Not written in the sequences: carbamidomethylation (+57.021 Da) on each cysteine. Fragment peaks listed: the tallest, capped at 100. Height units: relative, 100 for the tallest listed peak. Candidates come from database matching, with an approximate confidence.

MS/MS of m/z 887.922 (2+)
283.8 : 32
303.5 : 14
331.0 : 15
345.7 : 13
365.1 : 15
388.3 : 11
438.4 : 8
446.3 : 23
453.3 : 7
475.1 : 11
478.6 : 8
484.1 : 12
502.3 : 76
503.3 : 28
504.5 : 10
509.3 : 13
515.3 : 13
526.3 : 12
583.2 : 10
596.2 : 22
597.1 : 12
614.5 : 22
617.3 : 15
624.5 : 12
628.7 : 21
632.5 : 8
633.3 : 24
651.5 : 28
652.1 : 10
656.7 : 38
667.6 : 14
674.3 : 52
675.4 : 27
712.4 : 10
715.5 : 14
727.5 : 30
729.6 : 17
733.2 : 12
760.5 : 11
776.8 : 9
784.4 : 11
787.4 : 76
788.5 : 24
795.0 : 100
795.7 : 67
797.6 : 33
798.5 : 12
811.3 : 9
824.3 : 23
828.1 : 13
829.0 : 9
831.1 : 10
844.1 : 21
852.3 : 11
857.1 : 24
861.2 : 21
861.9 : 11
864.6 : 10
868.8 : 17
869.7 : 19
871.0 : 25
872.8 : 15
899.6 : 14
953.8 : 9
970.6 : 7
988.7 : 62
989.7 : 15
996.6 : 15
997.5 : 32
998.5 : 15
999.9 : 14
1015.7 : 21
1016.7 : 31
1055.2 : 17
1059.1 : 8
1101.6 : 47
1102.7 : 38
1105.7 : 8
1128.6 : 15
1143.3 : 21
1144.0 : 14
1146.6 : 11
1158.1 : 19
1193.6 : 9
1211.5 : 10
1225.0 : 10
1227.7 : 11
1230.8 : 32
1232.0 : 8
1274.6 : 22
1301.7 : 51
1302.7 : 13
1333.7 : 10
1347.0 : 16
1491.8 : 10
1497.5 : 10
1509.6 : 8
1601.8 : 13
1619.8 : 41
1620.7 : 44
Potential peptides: {"ADSTVASKEVLGDMSGAH": 0.99}
Modified residues: none; Formula: C72H119N21O29S; Calculated mass: 1773.8203 Da; Matched intensity: 41%; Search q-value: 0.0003; Protein: 2,3-bisphosphoglycerate-dependent phosphoglycerate mutase (gpmA, B5ZWT2); Precursor neutral mass: 1773.829 Da
Explained peaks: 446.3 [a5]; 502.3 [y5]; 503.3 [y5 iso1]; 617.3 [y6]; 632.5 [b7]; 651.5 [y13 2+]; 674.3 [y7]; 675.4 [y7 iso1]; 760.5 [b8]; 787.4 [y8]; 788.5 [y8 iso1]; 795.0 [y16 2+]; 970.6 [b10-H2O]; 988.7 [b10]; 989.7 [b10 iso1]; 1101.6 [b11]; 1102.7 [b11 iso1]; 1230.8 [y12]; 1301.7 [y13]; 1302.7 [y13 iso1]; 1491.8 [b15]; 1601.8 [b17-H2O]; 1619.8 [b17]; 1620.7 [b17 iso1]

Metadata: Recorded for this sample: material: root nodule bacteroids. Digestion: trypsin. Which instrument and fragmentation? LTQ Orbitrap and CID. Fragment m/z values are accurate only to about 0.5.